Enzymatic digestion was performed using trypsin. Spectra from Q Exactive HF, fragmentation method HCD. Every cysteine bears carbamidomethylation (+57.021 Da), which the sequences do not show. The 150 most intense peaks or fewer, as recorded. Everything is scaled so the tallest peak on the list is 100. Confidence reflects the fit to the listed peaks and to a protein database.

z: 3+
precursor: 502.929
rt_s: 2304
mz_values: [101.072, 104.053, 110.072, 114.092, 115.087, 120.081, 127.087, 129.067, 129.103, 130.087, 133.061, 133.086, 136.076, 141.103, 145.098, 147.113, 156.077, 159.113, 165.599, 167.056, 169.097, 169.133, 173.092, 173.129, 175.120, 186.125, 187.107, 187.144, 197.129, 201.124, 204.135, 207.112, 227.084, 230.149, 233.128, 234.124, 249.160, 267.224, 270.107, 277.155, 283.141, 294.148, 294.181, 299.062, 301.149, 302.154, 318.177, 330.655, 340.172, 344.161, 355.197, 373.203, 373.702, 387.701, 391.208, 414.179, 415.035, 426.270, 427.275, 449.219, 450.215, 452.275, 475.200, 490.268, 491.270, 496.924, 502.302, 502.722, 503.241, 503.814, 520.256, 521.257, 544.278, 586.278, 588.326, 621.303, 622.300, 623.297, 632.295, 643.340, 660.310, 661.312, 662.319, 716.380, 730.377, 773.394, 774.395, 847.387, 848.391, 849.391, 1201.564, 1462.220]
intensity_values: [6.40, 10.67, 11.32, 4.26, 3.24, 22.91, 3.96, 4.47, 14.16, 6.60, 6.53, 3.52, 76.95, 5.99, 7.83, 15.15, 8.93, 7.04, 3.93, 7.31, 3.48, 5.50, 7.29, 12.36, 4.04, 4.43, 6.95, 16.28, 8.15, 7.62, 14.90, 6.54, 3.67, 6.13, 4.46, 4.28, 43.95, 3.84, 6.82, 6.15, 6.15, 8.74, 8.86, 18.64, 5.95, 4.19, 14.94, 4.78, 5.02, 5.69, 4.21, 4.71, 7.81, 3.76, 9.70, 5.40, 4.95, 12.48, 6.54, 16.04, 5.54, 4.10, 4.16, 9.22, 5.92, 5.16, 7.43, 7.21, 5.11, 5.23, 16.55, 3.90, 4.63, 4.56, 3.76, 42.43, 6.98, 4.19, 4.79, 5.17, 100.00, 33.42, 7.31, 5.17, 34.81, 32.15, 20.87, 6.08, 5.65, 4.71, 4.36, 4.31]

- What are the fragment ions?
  [(660.31, "b6"), (136.08, "imm Y"), (621.30, "y6"), (661.31, "b6 M+1"), (773.39, "b7"), (774.40, "b7 M+1"), (520.26, "y5"), (449.22, "y4"), (147.11, "y1"), (318.18, "y3"), (204.14, "y2"), (129.10, "y1-H2O"), (104.05, "imm M"), (391.21, "b3"), (145.10, "internal-TA-CO"), (662.32, "b6 M+2"), (173.09, "internal-TA"), (187.11, "y2-NH3"), (270.11, "internal-PGD"), (130.09, "y1-NH3"), (207.11, "a2"), (301.15, "y3-NH3"), (716.38, "y7-H2O"), (496.92, "p-H2O^3"), (330.66, "b6^2"), (373.20, "b3-H2O"), (186.13, "y2-H2O"), (521.26, "y5 M+1")]

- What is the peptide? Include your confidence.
  AYRPGDILTAMNGK [near certain]